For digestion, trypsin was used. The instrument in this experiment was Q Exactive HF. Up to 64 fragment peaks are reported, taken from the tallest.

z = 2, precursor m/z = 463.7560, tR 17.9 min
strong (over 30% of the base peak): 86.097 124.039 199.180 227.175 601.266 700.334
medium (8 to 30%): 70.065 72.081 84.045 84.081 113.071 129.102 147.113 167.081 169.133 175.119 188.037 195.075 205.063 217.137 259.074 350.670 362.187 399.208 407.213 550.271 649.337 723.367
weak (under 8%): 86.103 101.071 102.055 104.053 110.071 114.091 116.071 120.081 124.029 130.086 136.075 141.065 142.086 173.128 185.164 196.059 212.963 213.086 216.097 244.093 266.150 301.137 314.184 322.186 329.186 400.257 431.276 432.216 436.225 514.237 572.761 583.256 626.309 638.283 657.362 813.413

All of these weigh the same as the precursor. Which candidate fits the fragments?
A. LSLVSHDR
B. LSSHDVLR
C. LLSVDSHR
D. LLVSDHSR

LLVSDHSR (D). Count of matched b and y ions: 4 for A, 3 for B, 8 for C and 10 for D.

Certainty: 0.99
Ions assigned:
175.119	y1 +R
399.208	y3 +HS
514.237	y4 +D
601.266	y5 +S
301.137	y5²⁺
700.334	y6 +V
350.670	y6²⁺
813.413	y7 +L
407.213	y7²⁺
227.175	b2 +LL
583.256	y5-H2O
199.180	a2
72.081	imm V
86.097	imm L/I
110.071	imm H